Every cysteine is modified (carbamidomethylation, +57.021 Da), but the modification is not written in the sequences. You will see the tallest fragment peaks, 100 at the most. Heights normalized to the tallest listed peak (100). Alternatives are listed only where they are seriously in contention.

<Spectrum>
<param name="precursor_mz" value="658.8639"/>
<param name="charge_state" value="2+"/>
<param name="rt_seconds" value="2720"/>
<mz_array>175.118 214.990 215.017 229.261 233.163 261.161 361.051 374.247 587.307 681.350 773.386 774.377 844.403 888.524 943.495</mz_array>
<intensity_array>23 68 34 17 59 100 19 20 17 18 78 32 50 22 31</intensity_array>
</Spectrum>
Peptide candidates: {"IFLVAPSSTPER": "90%"}
Modified residues: none; Chemical formula: C60H97N15O18; Theoretical neutral mass: 1315.7136 Da; Error: -0.3 ppm; Matched intensity: 62%; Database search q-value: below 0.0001; Order taken from the database: I1-F2, P6-E11
Labelled peaks: y1 (175.118) | a2 (233.163) | b2 (261.161) | b3 (374.247) | y7 (773.386) | y8 (844.403) | y9 (943.495)

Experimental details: Species of origin: Mycobacterium tuberculosis. The sample: material: cells; medium: Middlebrook 7H9 with OADC; extract: whole-cell lysate, in-gel trypsin digest. The enzyme used for digestion was trypsin. Tandem mass spectra were obtained on Q Exactive.